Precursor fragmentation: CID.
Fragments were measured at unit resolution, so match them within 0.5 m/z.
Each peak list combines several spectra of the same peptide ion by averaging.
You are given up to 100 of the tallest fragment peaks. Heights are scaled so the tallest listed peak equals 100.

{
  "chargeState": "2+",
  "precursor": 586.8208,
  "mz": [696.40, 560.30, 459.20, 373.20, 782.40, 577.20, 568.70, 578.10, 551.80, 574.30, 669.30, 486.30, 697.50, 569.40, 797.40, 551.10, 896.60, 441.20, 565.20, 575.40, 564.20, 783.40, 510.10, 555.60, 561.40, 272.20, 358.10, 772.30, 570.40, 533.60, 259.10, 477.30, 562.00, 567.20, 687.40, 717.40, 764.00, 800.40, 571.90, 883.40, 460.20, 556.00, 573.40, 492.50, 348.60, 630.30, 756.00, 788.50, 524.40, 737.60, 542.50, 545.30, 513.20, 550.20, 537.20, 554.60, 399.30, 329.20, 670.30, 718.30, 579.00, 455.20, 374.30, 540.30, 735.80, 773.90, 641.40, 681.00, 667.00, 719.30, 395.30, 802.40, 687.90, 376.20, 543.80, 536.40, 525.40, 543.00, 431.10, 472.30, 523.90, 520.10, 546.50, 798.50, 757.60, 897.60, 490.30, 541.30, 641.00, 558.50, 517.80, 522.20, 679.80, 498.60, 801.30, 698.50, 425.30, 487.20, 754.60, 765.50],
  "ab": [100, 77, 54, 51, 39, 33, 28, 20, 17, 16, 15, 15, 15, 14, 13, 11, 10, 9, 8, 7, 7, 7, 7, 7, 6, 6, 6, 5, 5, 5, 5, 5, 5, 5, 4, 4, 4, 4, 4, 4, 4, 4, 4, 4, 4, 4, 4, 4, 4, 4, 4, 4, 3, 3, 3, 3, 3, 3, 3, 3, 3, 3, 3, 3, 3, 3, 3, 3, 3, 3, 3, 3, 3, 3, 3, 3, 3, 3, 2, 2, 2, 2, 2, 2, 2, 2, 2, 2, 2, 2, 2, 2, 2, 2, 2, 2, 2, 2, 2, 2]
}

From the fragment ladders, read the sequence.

The precursor ion at m/z 586.8208 carries charge 2+, so its neutral mass is 1171.627 Da.

y series (read from the C-terminus; start 19.018, water plus a proton):
y2 272.20: +253.18 = a gap consistent with P + R
y3 373.20: +101.00 = T
y4 486.30: +113.10 = L/I
y6 696.40: +210.10 = a gap consistent with L/I + P
y7 797.40: +101.00 = T
y8 896.60: +99.20 = V
How far from the last y ion to MH+? 276.03 = a gap consistent with E + F, or E + M(+15.99), or L/I + Y

b series, read from the N-terminus, beginning at a proton (1.007):
b 376.20: +375.19 = an open gap
b 574.30: +198.10 = a gap consistent with P + T, or V + V
b 687.40: +113.10 = L/I
b 800.40: +113.00 = L/I
Last b ion to MH+ minus water: 354.22 = an open gap

b 574.30 plus y 696.40 differs from the neutral mass plus two protons by 97.06 = P

Result: <276.03>VTPLLT<253.18>, incomplete where a mass is shown. Mass does not tell L from I, so L stands for either.

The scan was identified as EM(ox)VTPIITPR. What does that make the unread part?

276.03 = EM(ox) (calculated 276.078)
253.18 = PR (calculated 253.154)
Peptide mass: 1171.627 Da (calculated).

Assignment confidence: 0.99
Fragment matches: {"259.10": "b(2)-18", "272.20": "y(2)", "358.10": "b(3)-18", "373.20": "y(3)", "374.30": "y(3)+i", "376.20": "b(3)", "459.20": "b(4)-18", "460.20": "b(4)-18+i", "486.30": "y(4)", "487.20": "y(4)+i", "574.30": "b(5)", "575.40": "b(5)+i", "669.30": "b(6)-18", "670.30": "b(6)-18+i", "687.40": "b(6)", "696.40": "y(6)", "697.50": "y(6)+i", "782.40": "b(7)-18", "783.40": "b(7)-18+i", "797.40": "y(7)", "798.50": "y(7)+i", "800.40": "b(7)", "801.30": "b(7)+i", "883.40": "b(8)-18", "896.60": "y(8)", "897.60": "y(8)+i"}